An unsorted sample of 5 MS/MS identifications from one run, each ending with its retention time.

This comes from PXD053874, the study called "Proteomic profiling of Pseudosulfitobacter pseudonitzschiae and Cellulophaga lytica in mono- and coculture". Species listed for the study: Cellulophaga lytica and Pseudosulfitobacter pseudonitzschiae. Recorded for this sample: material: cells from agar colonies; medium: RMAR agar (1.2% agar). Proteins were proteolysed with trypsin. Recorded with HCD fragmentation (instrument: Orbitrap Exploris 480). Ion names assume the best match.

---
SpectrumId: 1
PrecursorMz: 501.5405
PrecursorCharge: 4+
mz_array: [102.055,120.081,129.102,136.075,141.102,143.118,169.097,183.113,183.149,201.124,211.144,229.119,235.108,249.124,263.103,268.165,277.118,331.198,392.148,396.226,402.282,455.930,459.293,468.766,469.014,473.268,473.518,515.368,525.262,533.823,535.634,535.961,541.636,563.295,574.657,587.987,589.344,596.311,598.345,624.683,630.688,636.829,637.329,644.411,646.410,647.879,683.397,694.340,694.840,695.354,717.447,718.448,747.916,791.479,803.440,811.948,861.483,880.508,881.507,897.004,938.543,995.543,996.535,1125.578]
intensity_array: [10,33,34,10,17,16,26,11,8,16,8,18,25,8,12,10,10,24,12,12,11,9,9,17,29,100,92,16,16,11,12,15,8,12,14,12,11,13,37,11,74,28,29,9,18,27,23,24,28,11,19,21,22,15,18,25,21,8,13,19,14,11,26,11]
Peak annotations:
331.198	y3+ +PSK
459.293	y4+ +K
644.411	y6+ +GK
791.479	y7+ +F
938.543	y8+ +F
533.823	y9++ +K
598.345	y10++ +E
647.879	y11++ +V
683.397	y12++ +A
455.930	y12+++
747.916	y13++ +E
811.948	y14++ +Q
541.636	y14+++
861.483	y15++ +V
574.657	y15+++
897.004	y16++ +A
630.688	y17+++ +P
473.268	y17++++
211.144	b2+ +IP
129.102	y1-H2O+
589.344	y10-H2O++
803.440	y14-NH3++
183.149	a2+
268.165	int PAV
396.226	int PAVQ
102.055	immonium E
120.081	immonium F
473.518	y17++++ isotope
Call: IPAVQEAVEKFFGKKPSK
Certainty: almost certain, 99%
Likely interfering peptide: LDFEDYAMLVRK, charge 3, m/z 500.59; its peaks: b2+ 229.119, y3+ 402.282, y4+ 515.368, y5+ 646.410, y6+ 717.447, y7+ 880.508
Retention time: 35.9 min

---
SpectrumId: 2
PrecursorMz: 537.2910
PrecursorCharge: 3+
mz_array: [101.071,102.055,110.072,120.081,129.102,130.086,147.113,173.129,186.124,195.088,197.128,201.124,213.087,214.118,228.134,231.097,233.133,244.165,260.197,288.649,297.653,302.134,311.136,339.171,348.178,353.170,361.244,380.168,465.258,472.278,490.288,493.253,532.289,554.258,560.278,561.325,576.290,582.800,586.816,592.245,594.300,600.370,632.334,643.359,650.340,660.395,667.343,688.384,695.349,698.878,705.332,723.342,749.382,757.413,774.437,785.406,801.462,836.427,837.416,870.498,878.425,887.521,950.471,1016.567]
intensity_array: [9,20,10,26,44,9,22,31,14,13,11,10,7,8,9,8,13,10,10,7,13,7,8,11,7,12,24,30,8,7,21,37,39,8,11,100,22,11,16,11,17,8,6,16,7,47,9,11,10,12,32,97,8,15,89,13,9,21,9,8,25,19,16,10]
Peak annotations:
147.113	y1+ +K
260.197	y2+ +L
361.244	y3+ +T
490.288	y4+ +E
561.325	y5+ +A
660.395	y6+ +V
774.437	y7+ +N
887.521	y8+ +I
1016.567	y9+ +E
195.088	b2+ +GH
380.168	b4+ +GQ
493.253	b5+ +I
594.300	b6+ +T
297.653	b6++
723.342	b7+ +E
836.427	b8+ +I
950.471	b9+ +N
129.102	y1-H2O+
130.086	y1-NH3+
472.278	y4-H2O+
757.413	y7-NH3+
870.498	y8-NH3+
576.290	b6-H2O+
288.649	b6-H2O++
705.332	b7-H2O+
353.170	b7-H2O++
465.258	a5+
695.349	a7+
186.124	int NV-CO
213.087	int TE-H2O
214.118	int NV
228.134	int IN
231.097	int TE
302.134	int AET
101.071	immonium Q
102.055	immonium E
110.072	immonium H
Call: GHGQITEINVAETLK
Certainty: almost certain, 99%
Retention time: 26.2 min

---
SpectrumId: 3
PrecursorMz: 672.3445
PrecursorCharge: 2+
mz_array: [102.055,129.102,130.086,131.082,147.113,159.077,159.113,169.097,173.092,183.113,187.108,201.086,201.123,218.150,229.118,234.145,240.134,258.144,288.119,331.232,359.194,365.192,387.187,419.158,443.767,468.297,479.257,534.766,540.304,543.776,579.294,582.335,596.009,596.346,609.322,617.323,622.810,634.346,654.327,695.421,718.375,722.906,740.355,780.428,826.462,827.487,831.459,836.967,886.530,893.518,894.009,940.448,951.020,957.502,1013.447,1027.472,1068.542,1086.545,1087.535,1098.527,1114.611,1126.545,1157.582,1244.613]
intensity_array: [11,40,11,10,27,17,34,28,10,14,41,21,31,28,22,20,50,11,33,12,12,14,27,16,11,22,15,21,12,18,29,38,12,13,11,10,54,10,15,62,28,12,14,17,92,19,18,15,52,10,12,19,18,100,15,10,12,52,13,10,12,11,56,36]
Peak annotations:
147.113	y1+ +K
218.150	y2+ +A
331.232	y3+ +I
468.297	y4+ +H
582.335	y5+ +N
695.421	y6+ +L
826.462	y7+ +M
957.502	y8+ +M
479.257	y8++
1086.545	y9+ +E
543.776	y9++
1157.582	y10+ +A
579.294	y10++
1244.613	y11+ +S
622.810	y11++
187.108	b2+ +VS
258.144	b3+ +A
387.187	b4+ +E
1013.447	b9+
1126.545	b10+ +I
129.102	y1-H2O+
130.086	y1-NH3+
201.123	y2-NH3+
1068.542	y9-H2O+
534.766	y9-H2O++
169.097	b2-H2O+
240.134	b3-H2O+
159.113	a2+
359.194	a4+
131.082	int SA-CO
159.077	int SA
173.092	int AE-CO
201.086	int AE
288.119	int SAE
365.192	int LNH
419.158	int SAEM
102.055	immonium E
Call: VSAEMMLNHIAK
Certainty: almost certain, 99%
Retention time: 27.1 min

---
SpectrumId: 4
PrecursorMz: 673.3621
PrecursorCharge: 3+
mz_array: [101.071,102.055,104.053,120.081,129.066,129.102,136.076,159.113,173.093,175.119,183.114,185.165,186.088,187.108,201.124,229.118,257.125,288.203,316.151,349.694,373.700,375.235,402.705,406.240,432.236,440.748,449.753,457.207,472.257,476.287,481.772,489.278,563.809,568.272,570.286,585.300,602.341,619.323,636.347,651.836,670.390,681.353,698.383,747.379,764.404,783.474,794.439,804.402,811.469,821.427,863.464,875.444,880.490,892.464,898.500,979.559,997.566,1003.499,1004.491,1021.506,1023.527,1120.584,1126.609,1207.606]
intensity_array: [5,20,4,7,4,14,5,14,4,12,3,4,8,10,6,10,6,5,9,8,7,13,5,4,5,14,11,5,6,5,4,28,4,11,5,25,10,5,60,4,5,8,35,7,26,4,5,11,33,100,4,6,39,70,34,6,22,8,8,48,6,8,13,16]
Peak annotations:
175.119	y1+ +R
288.203	y2+ +L
375.235	y3+ +S
489.278	y4+ +N
636.347	y5+ +F
764.404	y6+ +Q
821.427	y7+ +G
892.464	y8+ +A
1021.506	y9+ +E
1120.584	y10+ +V
1207.606	y11+ +S
585.300	b5+
698.383	b6+ +L
349.694	b6++
811.469	b7+ +L
406.240	b7++
898.500	b8+ +S
449.753	b8++
997.566	b9+ +V
1126.609	b10+ +E
563.809	b10++
619.323	y5-NH3+
747.379	y6-NH3+
373.700	y6-H2O++
804.402	y7-NH3+
402.705	y7-NH3++
875.444	y8-NH3+
1003.499	y9-H2O+
568.272	b5-NH3+
681.353	b6-NH3+
794.439	b7-NH3+
880.490	b8-H2O+
440.748	b8-H2O++
979.559	b9-H2O+
670.390	a6+
783.474	a7+
129.066	int AG
159.113	int SV-CO
183.114	int LS-H2O
186.088	int GQ
187.108	int SV
201.124	int LS
229.118	int LD
257.125	int AGQ
316.151	int SVE
457.207	int LDNN
101.071	immonium Q
102.055	immonium E
120.081	immonium F
Call: KLDNNLLSVEAGQFNSLR
Certainty: almost certain, 99%
Retention time: 33.9 min

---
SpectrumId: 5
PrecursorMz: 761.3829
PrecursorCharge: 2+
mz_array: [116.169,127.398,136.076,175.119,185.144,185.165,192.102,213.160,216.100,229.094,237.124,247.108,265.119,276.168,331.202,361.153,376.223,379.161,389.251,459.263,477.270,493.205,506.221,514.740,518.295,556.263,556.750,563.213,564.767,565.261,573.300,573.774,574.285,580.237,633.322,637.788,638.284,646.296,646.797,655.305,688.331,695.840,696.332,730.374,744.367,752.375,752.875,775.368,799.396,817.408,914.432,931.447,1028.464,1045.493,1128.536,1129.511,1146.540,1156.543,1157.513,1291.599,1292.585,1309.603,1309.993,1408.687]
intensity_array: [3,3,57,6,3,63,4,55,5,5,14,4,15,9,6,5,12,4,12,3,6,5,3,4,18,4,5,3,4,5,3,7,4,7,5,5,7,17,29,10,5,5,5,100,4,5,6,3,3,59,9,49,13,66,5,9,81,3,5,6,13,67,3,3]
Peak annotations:
175.119	y1+ +R
276.168	y2+ +T
389.251	y3+ +L
518.295	y4+ +E
633.322	y5+ +D
730.374	y6+ +P
817.408	y7+ +S
931.447	y8+ +N
1045.493	y9+ +N
1146.540	y10+ +T
573.774	y10++
1309.603	y11+ +Y
655.305	y11++
213.160	b2+ +LV
376.223	b3+ +Y
477.270	b4+ +T
799.396	y7-H2O+
1028.464	y9-NH3+
514.740	y9-NH3++
1128.536	y10-H2O+
1129.511	y10-NH3+
564.767	y10-H2O++
565.261	y10-NH3++
1291.599	y11-H2O+
1292.585	y11-NH3+
646.296	y11-H2O++
646.797	y11-NH3++
695.840	y12-H2O++
696.332	y12-NH3++
459.263	b4-H2O+
573.300	b5-H2O+
574.285	b5-NH3+
688.331	b6-NH3+
775.368	b7-NH3+
185.165	a2+
752.375	precursor-H2O++
752.875	precursor-NH3++
216.100	int TN
229.094	int NN
237.124	int YT-CO
247.108	int YT-H2O
265.119	int YT
361.153	int YTN-H2O
379.161	int YTN
493.205	int YTNN
556.263	int PDELT
136.076	immonium Y
Call: LVYTNNSPDELTR
Certainty: almost certain, 99%
Retention time: 22.3 min